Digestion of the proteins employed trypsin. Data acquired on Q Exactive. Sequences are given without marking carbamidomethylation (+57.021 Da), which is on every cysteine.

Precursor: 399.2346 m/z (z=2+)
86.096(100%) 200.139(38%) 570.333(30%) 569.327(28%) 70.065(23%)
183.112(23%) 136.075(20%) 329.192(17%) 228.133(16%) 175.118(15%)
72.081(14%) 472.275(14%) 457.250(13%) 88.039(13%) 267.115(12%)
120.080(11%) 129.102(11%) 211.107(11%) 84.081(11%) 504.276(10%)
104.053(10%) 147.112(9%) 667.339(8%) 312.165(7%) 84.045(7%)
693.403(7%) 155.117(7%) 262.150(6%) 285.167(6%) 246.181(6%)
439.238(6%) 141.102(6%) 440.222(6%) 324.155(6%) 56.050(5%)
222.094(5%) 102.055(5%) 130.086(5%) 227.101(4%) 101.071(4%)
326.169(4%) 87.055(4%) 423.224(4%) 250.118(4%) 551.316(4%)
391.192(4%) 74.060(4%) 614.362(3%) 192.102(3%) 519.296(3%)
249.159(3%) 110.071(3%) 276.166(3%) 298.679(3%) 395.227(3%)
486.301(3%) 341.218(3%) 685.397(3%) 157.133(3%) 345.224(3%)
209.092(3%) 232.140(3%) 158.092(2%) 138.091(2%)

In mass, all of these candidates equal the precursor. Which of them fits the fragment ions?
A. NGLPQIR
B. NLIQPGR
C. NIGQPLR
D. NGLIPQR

B, which is NLIQPGR. Matched b and y ions by option: 1 for A, 7 for B, 3 for C and 1 for D.

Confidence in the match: very high, 99%
Ion assignments: y(1) 175.118; y(2) 232.140; y(3) 329.192; y(4) 457.250; y(5) 570.333; b(2) 228.133; b(3) 341.218; y(1)-NH3 158.092; y(3)-NH3 312.165; y(4)-H2O 439.238; y(4)-NH3 440.222; b(2)-NH3 211.107; a(1) 87.055; a(2) 200.139; P immonium 70.065; Q-NH3 immonium 84.045; L/I immonium 86.096; Q immonium 101.071